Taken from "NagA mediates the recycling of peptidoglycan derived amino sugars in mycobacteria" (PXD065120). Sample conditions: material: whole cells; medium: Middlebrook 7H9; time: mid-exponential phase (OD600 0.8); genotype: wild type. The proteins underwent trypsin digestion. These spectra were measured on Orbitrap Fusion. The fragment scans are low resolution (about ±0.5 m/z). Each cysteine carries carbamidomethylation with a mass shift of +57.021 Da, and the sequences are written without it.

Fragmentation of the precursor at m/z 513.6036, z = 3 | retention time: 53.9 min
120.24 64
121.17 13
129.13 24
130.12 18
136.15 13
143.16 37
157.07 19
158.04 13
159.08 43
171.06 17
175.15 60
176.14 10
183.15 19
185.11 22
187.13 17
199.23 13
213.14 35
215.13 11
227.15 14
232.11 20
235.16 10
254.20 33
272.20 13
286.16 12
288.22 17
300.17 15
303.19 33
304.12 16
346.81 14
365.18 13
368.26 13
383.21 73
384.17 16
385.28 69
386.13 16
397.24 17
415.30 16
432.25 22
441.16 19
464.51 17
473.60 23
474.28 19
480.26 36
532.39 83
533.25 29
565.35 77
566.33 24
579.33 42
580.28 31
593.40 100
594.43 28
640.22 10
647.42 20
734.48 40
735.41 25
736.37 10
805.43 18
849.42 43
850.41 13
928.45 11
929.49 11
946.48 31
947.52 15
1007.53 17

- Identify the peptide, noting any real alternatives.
  RPEPLPDSDFPLR (confident, 99%)

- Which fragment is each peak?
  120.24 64 Imm-F
121.17 13 unknown
129.13 24 a1
130.12 18 unknown
136.15 13 unknown
143.16 37 unknown
157.07 19 unknown
158.04 13 unknown
159.08 43 unknown
171.06 17 unknown
175.15 60 y1
176.14 10 unknown
183.15 19 unknown
185.11 22 unknown
187.13 17 unknown
199.23 13 unknown
213.14 35 unknown
215.13 11 unknown
227.15 14 unknown
232.11 20 unknown
235.16 10 unknown
254.20 33 b2
272.20 13 unknown
286.16 12 unknown
288.22 17 y2
300.17 15 unknown
303.19 33 unknown
304.12 16 unknown
346.81 14 unknown
365.18 13 b3-H2O
368.26 13 unknown
383.21 73 b3
384.17 16 b3 isotope
385.28 69 y3
386.13 16 y3 isotope
397.24 17 unknown
415.30 16 unknown
432.25 22 unknown
441.16 19 unknown
464.51 17 unknown
473.60 23 unknown
474.28 19 unknown
480.26 36 b4
532.39 83 y4
533.25 29 y4 isotope
565.35 77 unknown
566.33 24 unknown
579.33 42 unknown
580.28 31 unknown
593.40 100 b5
594.43 28 b5 isotope
640.22 10 unknown
647.42 20 y5
734.48 40 y6
735.41 25 y6 isotope
736.37 10 unknown
805.43 18 b7
849.42 43 y7
850.41 13 y7 isotope
928.45 11 y8-H2O
929.49 11 y8-NH3
946.48 31 y8
947.52 15 y8 isotope
1007.53 17 b9

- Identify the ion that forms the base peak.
  m/z 593.40 is b5: the first 5 residues (RPEPL), charge 1+.